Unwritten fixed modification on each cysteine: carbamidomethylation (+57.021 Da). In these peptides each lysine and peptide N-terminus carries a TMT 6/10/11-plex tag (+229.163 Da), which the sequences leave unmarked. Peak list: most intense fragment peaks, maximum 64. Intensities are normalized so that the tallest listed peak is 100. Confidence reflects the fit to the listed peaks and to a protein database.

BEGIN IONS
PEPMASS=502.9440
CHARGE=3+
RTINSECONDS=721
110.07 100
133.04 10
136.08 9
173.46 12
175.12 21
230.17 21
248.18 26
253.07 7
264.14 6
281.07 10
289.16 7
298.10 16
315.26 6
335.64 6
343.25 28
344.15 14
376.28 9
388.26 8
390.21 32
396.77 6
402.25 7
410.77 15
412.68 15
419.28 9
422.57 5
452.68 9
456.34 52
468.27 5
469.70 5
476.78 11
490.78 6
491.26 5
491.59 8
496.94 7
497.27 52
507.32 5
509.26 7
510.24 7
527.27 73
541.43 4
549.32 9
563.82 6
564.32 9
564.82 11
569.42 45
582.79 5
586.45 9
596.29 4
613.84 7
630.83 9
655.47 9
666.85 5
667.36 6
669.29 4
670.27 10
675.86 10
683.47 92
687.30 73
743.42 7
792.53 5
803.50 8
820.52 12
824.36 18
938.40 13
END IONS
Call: ILINHCHTNR
Reliability: 99%
Modified residues: only the fixed ones; Bonds covered: 9 of 9; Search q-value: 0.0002; Measured neutral mass: 1505.810 Da; Residues the ladder does not order: none
Annotated peaks:
110.07  Imm-H
133.04  Imm-C(cam)
175.12  y(1)
230.17  intact tag
264.14  y(4)^2
289.16  y(2)
298.10  int. HC
315.26  a(1)
335.64  y(5)-NH3^2
343.25  b(1)
344.15  y(5)^2
390.21  y(3)
402.25  b(5)-NH3^2
410.77  b(5)^2
412.68  y(6)^2
456.34  b(2)
469.70  y(7)^2
490.78  b(6)^2
496.94  prec-H2O^3
497.27  prec-NH3^3
509.26  y(4)-H2O
510.24  y(4)-NH3
527.27  y(4)
541.43  a(3)
569.42  b(3)
582.79  y(9)^2
655.47  a(4)
666.85  b(9)^2
667.36  b(9)^2+i
669.29  y(5)-H2O
670.27  y(5)-NH3
683.47  b(4)
687.30  y(5)
792.53  a(5)
803.50  b(5)-NH3
820.52  b(5)
824.36  y(6)
938.40  y(7)

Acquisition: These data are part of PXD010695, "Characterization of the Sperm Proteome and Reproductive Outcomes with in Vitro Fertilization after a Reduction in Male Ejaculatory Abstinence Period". The specimen is from Homo sapiens. The sample: material: sperm from semen; clinical group: normal. Proteolytic enzyme: trypsin. The instrument was Orbitrap Fusion, and the fragmentation method was HCD.